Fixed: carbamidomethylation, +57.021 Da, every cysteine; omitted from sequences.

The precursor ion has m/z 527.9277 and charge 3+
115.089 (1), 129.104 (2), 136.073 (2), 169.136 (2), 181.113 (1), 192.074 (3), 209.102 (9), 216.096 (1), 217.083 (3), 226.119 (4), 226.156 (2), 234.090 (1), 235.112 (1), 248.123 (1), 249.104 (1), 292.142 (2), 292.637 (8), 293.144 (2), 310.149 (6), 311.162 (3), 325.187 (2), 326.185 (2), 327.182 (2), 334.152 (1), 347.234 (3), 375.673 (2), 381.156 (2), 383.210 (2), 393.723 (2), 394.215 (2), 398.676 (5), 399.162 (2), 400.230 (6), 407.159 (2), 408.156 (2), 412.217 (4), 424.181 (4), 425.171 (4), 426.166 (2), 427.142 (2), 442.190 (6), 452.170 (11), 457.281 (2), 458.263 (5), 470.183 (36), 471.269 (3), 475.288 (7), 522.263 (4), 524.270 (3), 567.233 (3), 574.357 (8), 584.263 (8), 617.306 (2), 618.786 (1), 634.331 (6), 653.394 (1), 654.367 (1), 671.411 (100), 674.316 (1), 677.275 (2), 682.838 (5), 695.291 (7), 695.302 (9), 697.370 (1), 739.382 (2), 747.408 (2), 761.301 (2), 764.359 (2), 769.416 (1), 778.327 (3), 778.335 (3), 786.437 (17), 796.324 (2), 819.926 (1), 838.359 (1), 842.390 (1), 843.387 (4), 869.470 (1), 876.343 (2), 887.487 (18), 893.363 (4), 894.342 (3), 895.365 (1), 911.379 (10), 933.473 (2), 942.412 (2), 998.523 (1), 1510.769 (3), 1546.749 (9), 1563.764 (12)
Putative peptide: AHTCPQTDPVQSLK (prob. 99%)
Theoretical neutral mass: 1580.7617 Da; Mass error: -0.3 ppm; Matched intensity: 64%; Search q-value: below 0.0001; Observed mass: 1580.761 Da
Peak labels: 129.104 -> y1-H2O | 209.102 -> b2 | 216.096 -> int QS | 217.083 -> int TD | 226.119 -> int PQ | 292.142 -> b3-H2O | 310.149 -> b3 | 325.187 -> int PVQ | 347.234 -> y3 | 393.723 -> y7++ | 398.676 -> b7++ | 412.217 -> int PVQS | 442.190 -> a4 | 452.170 -> b4-H2O | 457.281 -> y4-H2O | 458.263 -> y4-NH3 | 470.183 -> b4 | 475.288 -> y4 | 567.233 -> b5 | 574.357 -> y5 | 653.394 -> y6-H2O | 671.411 -> y6 | 677.275 -> b6-H2O | 695.291 -> b6 | 769.416 -> y7-NH3 | 778.327 -> b7-H2O | 786.437 -> y7 | 869.470 -> y8-H2O | 887.487 -> y8 | 893.363 -> b8-H2O | 894.342 -> b8-NH3 | 911.379 -> b8 | 998.523 -> y9-NH3

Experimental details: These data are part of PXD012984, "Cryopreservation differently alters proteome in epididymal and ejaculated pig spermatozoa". The sample under study is from Sus scrofa domesticus. Experimental condition: material: spermatozoa. The proteins underwent trypsin digestion. The data come from TripleTOF 5600.